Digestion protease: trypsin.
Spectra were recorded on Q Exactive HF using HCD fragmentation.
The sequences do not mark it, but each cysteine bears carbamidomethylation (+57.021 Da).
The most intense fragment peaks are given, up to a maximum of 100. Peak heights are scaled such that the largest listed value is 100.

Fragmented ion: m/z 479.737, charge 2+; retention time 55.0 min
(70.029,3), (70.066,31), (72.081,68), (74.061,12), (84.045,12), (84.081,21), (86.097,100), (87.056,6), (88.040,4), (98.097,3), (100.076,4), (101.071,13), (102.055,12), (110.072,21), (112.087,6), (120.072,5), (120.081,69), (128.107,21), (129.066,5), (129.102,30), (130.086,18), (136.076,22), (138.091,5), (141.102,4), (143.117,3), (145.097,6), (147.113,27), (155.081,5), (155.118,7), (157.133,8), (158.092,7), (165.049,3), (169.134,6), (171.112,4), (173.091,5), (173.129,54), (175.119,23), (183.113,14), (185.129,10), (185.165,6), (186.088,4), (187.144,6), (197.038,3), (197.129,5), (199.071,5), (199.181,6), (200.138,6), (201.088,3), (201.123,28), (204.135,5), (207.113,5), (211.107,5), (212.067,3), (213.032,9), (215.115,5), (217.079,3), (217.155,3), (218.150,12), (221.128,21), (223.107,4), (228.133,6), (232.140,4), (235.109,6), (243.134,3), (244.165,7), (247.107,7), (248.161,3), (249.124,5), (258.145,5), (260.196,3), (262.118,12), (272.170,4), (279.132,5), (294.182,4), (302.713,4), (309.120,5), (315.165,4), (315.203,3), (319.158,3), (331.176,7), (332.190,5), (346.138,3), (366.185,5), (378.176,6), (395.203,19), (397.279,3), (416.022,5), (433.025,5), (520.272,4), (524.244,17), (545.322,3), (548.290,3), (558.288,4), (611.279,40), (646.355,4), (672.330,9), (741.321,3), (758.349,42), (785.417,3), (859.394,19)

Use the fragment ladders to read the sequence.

Given a precursor m/z of 479.737 and a charge of 2+, the neutral mass equals 957.459 Da.

The y series is read from the C-terminus and starts from water plus a proton (19.018):
y1 175.119: +156.101 = R
y2 232.140: +57.021 = G
y3 395.203: +163.063 = Y
y4 524.244: +129.041 = E
y5 611.279: +87.035 = S
y6 758.349: +147.070 = F
y7 859.394: +101.045 = T
Spacing between the final y ion and MH+: 99.07 = V

Sequence matched: VTFSEYGR (theoretical mass 957.456 Da).

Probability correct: 99%
Fragment assignments: imm(V) = 72.081 | imm(T) = 74.061 | imm(E-H2O) = 84.045 | imm(E) = 102.055 | imm(R-NH3) = 112.087 | imm(F) = 120.081 | imm(Y) = 136.076 | y1-NH3+ = 158.092 | a2+ = 173.129 | y1+ = 175.119 | b2-H2O+ = 183.113 | b2+ = 201.123 | y2-NH3+ = 215.115 | y2+ = 232.140 | y3-NH3+ = 378.176 | y3+ = 395.203 | y4+ = 524.244 | y5+ = 611.279 | y6-NH3+ = 741.321 | y6+ = 758.349 | y7+ = 859.394